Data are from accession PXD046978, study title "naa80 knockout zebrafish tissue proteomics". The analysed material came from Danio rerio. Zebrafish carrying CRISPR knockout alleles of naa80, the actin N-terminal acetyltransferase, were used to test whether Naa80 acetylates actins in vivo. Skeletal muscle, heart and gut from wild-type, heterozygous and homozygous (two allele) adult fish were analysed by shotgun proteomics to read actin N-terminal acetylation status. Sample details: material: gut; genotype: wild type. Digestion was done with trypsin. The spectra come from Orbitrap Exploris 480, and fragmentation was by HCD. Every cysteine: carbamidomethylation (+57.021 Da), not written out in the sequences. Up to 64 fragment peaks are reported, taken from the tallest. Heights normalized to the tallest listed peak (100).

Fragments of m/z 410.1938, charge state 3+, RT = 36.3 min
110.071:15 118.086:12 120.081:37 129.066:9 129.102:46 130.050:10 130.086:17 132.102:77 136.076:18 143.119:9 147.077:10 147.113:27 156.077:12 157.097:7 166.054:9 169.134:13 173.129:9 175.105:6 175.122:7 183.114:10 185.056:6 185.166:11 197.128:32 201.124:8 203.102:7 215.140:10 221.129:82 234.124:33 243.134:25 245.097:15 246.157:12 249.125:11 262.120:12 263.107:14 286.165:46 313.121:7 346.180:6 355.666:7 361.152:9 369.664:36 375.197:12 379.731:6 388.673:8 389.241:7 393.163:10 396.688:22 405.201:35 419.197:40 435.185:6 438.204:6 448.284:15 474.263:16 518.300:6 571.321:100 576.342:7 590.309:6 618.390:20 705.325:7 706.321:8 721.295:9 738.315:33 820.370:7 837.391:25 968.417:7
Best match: KNHDNEVMEL
Assignment confidence: likely
Precursor neutral mass: 1227.560 Da
Labelled peaks:
110.071 15 immonium H
118.086 12 none
120.081 37 none
129.066 9 none
129.102 46 none
130.050 10 none
130.086 17 none
132.102 77 y1
136.076 18 none
143.119 9 none
147.077 10 none
147.113 27 none
156.077 12 none
157.097 7 none
166.054 9 none
169.134 13 none
173.129 9 none
175.105 6 none
175.122 7 none
183.114 10 none
185.056 6 none
185.166 11 none
197.128 32 none
201.124 8 none
203.102 7 none
215.140 10 none
221.129 82 none
234.124 33 none
243.134 25 y2-H2O
245.097 15 none
246.157 12 none
249.125 11 none
262.120 12 none
263.107 14 none
286.165 46 none
313.121 7 none
346.180 6 none
355.666 7 none
361.152 9 b6-NH3++
369.664 36 b6++
375.197 12 none
379.731 6 none
388.673 8 none
389.241 7 none
393.163 10 none
396.688 22 none
405.201 35 none
419.197 40 b7++
435.185 6 none
438.204 6 none
448.284 15 none
474.263 16 none
518.300 6 none
571.321 100 none
576.342 7 none
590.309 6 none
618.390 20 none
705.325 7 none
706.321 8 none
721.295 9 b6-NH3
738.315 33 b6
820.370 7 b7-NH3
837.391 25 b7
968.417 7 b8